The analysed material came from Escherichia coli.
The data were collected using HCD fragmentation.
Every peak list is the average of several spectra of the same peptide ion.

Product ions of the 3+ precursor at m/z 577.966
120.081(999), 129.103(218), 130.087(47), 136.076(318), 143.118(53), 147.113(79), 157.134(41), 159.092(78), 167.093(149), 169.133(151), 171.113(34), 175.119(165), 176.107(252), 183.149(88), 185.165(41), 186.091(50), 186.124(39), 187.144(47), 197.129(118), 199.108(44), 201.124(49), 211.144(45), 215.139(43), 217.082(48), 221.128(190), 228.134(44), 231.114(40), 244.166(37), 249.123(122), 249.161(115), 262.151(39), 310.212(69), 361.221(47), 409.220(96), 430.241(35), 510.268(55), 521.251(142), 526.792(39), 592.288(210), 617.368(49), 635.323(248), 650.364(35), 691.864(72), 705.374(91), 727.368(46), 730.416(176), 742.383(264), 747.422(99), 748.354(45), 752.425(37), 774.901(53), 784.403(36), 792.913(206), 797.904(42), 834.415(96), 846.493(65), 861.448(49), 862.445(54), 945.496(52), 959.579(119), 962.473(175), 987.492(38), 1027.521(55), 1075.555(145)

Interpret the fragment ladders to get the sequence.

For the precursor at m/z 577.966 in charge state 3+, the neutral mass is 1730.876 Da.

The y series goes from the C-terminus, and its starting value is water plus a proton (19.018):
y1 175.119: +156.101 = R
y2 262.151: +87.032 = S
y3 361.221: +99.070 = V
y(n) 521.251: +160.030 = a gap that may be C + G (this step gives no order)
y(n) 592.288: +71.037 = A
y(n) 705.374: +113.086 = L/I
y(n) 834.415: +129.041 = E
y(n) 962.473: +128.058 = Q
y(n) 1075.555: +113.082 = L/I
From the final y ion to the full peptide (MH+): 656.33 = a stretch of undetermined residues

b ions in order from the N-terminus, measured from a proton (1.007):
b2 249.123: +248.116 = a gap that may be F + T (this step gives no order)
b(n) 1027.521: +778.398 = a stretch of undetermined residues

The complement of y 1075.555 lies 408.21 from b 249.123: a stretch of undetermined residues

These steps get as far as <248.116><408.21>LQELA<160.030>VSR, leaving the gaps open. Leu and Ile weigh the same, so both are written L.

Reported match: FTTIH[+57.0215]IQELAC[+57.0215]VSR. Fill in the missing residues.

Gap 248.116 -> FT (248.116)
Gap 408.21 -> TIH[+57.0215] (408.212)
Gap 160.030 -> C[+57.0215] (160.031)
The peptide's calculated mass is 1730.877 Da.

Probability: 0.99
Annotated peaks: {"175.119": "y(1)", "262.151": "y(2)", "361.221": "y(3)", "521.251": "y(4)", "592.288": "y(5)", "705.374": "y(6)", "834.415": "y(7)", "962.473": "y(8)", "1075.555": "y(9)", "635.323": "y(10)^2", "691.864": "y(11)^2", "742.383": "y(12)^2", "792.913": "y(13)^2", "249.123": "b(2)", "1027.521": "b(8)", "784.403": "y(13)-17^2", "231.114": "b(2)-18", "727.368": "b(12)-17^2", "221.128": "a(2)", "187.144": "internal TI-28", "197.129": "internal TI-18", "215.139": "internal TI", "409.220": "internal TIH[+57.0215]", "510.268": "internal TTIH[+57.0215]", "120.081": "imm. F"}